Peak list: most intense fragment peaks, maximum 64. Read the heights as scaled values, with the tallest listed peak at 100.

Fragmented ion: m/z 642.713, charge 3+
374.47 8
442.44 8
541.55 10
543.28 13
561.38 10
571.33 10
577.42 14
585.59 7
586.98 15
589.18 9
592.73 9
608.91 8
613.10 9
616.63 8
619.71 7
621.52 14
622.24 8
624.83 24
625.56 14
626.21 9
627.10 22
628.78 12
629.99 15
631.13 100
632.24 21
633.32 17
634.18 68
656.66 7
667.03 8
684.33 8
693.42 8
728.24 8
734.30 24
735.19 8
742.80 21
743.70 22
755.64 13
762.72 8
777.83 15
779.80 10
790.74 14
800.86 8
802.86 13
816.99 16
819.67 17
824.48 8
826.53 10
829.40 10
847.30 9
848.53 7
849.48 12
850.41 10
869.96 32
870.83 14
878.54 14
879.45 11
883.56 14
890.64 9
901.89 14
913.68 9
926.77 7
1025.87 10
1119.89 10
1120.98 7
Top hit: GIGTLVDVGGGVGTSLAVILK [near certain]
Formula: C86H152N22O27
Calculated mass: 1925.1197 Da
Matched intensity: 18%
Bonds covered: 9 of 20
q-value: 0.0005
Source protein: Caffeic acid O-methyltransferase (COMT1-1, D8SXX4)
Residues: 190-210
Measured neutral mass: 1925.117 Da
Order not fixed by the main ion series: G1-L5, D7-V8, G13-T14, S15-A17
Peak identities:
ion	m/z
b5	442.44
b6	541.55
b14++	592.73
y15++	693.42
b17++	728.24
y7	743.70
b8	755.64
b18++	777.83
y19-H2O++ or b10	869.96
b20++	890.64
y9	901.89
b11	926.77
b12	1025.87

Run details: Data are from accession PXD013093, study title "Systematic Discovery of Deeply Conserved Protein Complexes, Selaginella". The specimen is from Selaginella moellendorffii. Conditions of this sample: run type: fraction series; material: green tissue; extract: native protein extract, size exclusion chromatography; fraction: SEC fraction 23. The digestion used trypsin. Spectra were acquired on Orbitrap Fusion Lumos. Fragment m/z values are accurate only to about 0.5.